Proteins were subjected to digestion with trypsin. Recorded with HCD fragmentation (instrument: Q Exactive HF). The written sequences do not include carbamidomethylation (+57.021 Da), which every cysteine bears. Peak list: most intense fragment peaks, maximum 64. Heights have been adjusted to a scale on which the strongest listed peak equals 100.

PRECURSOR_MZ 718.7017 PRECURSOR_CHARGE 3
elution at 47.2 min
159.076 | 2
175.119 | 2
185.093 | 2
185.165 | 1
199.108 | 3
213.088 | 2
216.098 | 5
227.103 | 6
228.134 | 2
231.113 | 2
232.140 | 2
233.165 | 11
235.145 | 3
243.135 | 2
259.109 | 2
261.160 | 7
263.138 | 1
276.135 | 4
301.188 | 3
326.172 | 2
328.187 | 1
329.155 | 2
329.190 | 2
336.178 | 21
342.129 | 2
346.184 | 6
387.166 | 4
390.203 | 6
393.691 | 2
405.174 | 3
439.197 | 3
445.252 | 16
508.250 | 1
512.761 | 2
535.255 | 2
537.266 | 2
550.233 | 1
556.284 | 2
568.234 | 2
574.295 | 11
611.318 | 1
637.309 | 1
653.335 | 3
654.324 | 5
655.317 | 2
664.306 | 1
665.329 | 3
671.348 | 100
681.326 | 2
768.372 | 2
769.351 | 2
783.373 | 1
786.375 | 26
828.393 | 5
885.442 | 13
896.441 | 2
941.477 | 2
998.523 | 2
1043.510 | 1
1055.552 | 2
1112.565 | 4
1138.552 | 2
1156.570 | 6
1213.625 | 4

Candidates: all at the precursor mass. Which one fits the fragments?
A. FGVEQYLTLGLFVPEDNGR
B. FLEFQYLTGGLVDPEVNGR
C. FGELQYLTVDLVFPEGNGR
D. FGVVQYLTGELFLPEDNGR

B
The number of matched b and y ions is 5 for A, 21 for B, 3 for C and 3 for D.

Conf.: very strong
Ions assigned: y1 (175.119), y2 (232.140), y3 (346.184), y4 (445.252), y5 (574.295), y6 (671.348), y6^2 (336.178), y7 (786.375), y7^2 (393.691), y8 (885.442), y9 (998.523), y10 (1055.552), y11 (1112.565), y12 (1213.625), b2 (261.160), b3 (390.203), b4 (537.266), b5 (665.329), b6 (828.393), b7 (941.477), b10 (1156.570), y3-17 (329.155), y5-18 (556.284), y6-18 (653.335), y6-17 (654.324), y7-18 (768.372), y7-17 (769.351), b10-18 (1138.552), a2 (233.165), int(TG) (159.076), int(DP-28) (185.093), int(PE-28) (199.108), int(DP) (213.088), int(TGG) (216.098), int(PE) (227.103), int(GGL) (228.134), int(LE) (243.135), int(FQ) (276.135), int(PEV) (326.172), int(LVD) (328.187), int(DPE) (342.129), int(EFQ-18) (387.166), int(EFQ) (405.174), int(FQY) (439.197)